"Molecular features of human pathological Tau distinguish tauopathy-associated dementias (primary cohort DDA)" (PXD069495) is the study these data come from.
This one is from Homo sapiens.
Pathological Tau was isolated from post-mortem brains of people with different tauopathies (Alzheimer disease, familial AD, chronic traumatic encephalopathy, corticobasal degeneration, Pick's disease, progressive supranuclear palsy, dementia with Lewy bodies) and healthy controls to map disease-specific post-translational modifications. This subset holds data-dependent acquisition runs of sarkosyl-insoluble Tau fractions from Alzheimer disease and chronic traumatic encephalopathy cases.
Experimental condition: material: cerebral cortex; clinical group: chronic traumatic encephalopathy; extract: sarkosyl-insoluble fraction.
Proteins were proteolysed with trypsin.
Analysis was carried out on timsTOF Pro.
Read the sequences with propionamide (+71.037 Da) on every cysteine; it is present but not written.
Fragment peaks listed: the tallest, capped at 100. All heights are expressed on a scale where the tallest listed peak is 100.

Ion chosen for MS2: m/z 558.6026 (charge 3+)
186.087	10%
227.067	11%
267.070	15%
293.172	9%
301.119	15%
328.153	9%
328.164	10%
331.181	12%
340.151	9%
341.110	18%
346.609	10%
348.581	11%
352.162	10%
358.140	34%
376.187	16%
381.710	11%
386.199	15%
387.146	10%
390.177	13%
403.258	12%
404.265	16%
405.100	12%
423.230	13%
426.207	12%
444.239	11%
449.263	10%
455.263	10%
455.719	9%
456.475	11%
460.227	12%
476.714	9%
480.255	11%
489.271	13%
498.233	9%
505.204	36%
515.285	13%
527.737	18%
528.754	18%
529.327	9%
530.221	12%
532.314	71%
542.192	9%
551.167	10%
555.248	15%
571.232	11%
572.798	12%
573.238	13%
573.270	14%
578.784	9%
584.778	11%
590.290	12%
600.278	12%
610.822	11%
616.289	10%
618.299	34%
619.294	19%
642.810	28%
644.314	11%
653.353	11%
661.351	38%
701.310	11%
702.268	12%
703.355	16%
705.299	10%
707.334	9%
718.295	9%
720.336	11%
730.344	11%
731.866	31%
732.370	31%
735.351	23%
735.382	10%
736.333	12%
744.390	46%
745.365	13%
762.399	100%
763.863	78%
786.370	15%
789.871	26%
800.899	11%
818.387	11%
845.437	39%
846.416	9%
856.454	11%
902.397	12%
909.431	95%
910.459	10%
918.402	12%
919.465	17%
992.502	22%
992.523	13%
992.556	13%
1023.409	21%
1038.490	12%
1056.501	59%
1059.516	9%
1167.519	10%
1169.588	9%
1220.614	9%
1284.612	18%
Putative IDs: {"FGGQDIFM[+15.9949]TEEQKK": "confident, 99%"}
Modifications: oxidation on M8
Elemental formula: C73H112N18O25S
Theoretical neutral mass: 1672.7767 Da
Precursor error: +5.5 ppm
Share of listed intensity explained: 49%
Observed mass: 1672.786 Da
Residues whose order the peaks leave open: G3-Q4, E11-K14
Explained peaks: y4 532.314 | y5 +E 661.351 | y5²⁺ 331.181 | y6 +T 762.399 | y7 +M[+15.9949] 909.431 | y8 +F 1056.501 | y8²⁺ 528.754 | y9 +I 1169.588 | y10 +D 1284.612 | y10²⁺ 642.810 | y12²⁺ +GQ 735.351 | y13²⁺ +G 763.863 | b4 390.177 | b5 +D 505.204 | y4-NH3 515.285 | y6-H2O 744.390 | y6-NH3 745.365 | y7-CH4SO 845.437 | y8-CH4SO 992.502 | y8-H2O 1038.490 | y10-CH4SO 1220.614 | y12-CH4SO²⁺ 703.355 | y13-CH4SO²⁺ 731.866 | b6-H2O 600.278 | int(GQ) 186.087 | int(DIF) 376.187 | y13-CH4SO²⁺ M+1 732.370